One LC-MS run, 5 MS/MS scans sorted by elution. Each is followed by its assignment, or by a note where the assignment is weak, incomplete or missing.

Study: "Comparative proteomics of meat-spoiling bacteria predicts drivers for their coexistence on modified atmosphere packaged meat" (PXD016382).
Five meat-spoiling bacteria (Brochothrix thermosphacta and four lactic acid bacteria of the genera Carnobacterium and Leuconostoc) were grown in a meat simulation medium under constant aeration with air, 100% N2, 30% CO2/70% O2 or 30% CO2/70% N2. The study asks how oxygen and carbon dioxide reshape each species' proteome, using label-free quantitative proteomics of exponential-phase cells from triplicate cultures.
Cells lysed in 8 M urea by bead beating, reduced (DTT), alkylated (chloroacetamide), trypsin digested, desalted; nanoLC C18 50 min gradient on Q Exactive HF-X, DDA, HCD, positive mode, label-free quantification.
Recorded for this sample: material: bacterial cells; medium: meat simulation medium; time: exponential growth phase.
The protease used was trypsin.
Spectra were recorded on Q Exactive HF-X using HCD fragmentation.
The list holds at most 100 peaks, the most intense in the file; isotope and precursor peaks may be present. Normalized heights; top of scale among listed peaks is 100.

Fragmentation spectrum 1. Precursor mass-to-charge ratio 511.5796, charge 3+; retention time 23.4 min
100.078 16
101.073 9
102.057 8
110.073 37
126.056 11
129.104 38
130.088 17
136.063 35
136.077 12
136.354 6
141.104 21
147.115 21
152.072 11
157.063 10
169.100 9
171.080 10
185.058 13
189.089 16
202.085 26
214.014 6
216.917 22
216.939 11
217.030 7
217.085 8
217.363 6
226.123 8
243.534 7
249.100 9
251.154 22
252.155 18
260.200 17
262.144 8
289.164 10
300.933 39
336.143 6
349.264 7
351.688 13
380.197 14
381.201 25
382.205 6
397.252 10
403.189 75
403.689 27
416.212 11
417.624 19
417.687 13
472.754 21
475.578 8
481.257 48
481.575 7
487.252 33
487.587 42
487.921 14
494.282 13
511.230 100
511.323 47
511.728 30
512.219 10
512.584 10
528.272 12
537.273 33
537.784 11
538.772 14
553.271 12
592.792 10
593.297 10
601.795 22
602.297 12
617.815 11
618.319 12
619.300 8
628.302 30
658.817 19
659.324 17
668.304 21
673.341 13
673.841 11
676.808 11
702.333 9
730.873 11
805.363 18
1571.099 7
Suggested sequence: ESNEEIERQENR
Assignment confidence: 90%
Peak annotations:
101.073  immonium Q
102.057  a1+
189.089  a2+
217.085  b2+
289.164  y2+
351.688  y5++
416.212  y6++
472.754  y7++
528.272  y8-H2O++
537.273  y8++
592.792  y9-H2O++
593.297  y9-H2O++ isotope
601.795  y9++
602.297  y9++ isotope
658.817  y10++
659.324  y10++ isotope
702.333  y11++

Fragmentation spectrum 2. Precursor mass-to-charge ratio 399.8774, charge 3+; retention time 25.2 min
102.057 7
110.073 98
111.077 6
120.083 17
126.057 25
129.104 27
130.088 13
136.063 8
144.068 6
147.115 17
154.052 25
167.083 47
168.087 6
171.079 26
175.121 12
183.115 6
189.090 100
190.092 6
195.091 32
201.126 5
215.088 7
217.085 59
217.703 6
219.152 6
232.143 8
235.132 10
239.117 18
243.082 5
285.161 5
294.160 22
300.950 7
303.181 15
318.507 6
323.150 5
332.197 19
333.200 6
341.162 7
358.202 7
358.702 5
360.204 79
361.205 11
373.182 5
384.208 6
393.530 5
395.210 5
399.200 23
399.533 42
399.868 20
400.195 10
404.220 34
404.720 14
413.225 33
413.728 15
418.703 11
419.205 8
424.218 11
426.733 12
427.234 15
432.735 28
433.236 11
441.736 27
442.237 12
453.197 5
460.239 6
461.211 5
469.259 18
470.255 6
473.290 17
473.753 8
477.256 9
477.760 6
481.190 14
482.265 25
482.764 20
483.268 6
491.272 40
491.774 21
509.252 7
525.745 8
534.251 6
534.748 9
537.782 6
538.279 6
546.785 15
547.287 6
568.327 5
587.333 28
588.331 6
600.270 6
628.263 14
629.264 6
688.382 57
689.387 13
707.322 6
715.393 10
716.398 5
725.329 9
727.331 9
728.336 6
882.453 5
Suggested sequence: DTRHQKEQR
Assignment confidence: 30%
Peak annotations:
102.057  immonium E
110.073  immonium H
111.077  immonium H isotope
175.121  y1+
189.090  a2+
190.092  a2+ isotope
217.085  b2+
303.181  y2+
404.220  y6-H2O++
404.720  y6-H2O++ isotope
413.225  y6++
413.728  y6++ isotope
491.272  y7++
491.774  y7++ isotope
688.382  y5+
689.387  y5+ isotope

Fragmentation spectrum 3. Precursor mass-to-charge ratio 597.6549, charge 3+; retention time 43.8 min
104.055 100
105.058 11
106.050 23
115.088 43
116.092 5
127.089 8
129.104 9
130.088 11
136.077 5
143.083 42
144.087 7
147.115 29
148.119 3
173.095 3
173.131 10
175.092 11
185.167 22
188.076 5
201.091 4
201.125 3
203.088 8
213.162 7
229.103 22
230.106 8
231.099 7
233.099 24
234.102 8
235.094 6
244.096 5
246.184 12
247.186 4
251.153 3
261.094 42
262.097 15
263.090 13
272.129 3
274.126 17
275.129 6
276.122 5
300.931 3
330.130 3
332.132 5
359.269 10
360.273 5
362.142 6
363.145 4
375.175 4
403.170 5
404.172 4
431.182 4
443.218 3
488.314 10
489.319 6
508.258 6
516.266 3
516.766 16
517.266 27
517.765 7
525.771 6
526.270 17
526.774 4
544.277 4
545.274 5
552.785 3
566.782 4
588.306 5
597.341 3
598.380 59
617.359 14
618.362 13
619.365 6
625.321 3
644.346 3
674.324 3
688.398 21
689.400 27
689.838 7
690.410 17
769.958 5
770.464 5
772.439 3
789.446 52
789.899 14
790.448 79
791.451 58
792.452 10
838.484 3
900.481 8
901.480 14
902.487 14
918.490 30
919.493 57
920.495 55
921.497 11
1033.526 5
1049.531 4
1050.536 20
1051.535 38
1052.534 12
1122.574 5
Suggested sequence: LVSIEDENGKMVDTIK
Assignment confidence: 55%
Peak annotations:
104.055  immonium M
105.058  immonium M isotope
129.104  y1-H2O+
130.088  y1-NH3+
147.115  y1+
148.119  y1+ isotope
185.167  a2+
213.162  b2+
625.321  y11++
689.838  y12++
789.899  y14++
Another precursor seems to contribute: AAMETAEELVK (2+), giving b2+ 143.083, y2+ 246.184, b3+ 274.126, y3+ 359.269, b4+ 403.170, y4+ 488.314, y5+ 617.359, y6+ 688.398, y7+ 789.446, y8+ 918.490, y9+ 1049.531

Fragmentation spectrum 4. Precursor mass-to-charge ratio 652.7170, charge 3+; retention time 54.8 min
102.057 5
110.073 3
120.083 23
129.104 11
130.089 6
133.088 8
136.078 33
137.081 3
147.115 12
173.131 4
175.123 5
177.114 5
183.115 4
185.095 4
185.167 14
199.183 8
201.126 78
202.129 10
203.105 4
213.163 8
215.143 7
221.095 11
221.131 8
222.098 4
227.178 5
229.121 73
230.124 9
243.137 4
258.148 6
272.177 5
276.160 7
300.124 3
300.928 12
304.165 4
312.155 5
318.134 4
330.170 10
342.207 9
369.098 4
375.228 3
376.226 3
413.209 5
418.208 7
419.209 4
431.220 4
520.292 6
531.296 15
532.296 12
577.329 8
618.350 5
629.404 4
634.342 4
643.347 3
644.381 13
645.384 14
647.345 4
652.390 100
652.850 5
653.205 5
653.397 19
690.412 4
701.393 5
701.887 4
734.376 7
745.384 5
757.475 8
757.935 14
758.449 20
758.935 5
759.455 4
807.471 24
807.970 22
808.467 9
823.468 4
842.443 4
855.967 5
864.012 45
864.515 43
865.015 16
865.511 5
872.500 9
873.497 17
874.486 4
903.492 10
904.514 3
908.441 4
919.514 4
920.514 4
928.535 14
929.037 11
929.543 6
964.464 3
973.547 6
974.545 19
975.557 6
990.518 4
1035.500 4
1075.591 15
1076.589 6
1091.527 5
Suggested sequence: no peptide assigned

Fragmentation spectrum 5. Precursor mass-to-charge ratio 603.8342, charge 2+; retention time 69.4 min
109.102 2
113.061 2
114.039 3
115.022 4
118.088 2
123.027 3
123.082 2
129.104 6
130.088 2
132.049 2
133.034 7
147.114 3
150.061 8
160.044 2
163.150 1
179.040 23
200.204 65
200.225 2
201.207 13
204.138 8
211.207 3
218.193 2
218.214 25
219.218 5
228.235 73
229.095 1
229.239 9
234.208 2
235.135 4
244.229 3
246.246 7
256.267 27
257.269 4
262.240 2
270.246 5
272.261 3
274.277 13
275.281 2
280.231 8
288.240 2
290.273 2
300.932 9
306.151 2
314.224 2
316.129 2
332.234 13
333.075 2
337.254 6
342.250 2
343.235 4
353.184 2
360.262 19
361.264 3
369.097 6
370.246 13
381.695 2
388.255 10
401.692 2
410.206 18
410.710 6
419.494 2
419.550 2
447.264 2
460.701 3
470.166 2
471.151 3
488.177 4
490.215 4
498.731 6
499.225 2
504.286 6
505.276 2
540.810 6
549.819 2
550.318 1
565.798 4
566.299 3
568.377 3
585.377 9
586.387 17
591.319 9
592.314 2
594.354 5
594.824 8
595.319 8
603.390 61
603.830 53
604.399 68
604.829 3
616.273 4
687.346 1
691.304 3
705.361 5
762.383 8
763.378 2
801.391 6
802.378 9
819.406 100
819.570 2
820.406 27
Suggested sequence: unidentified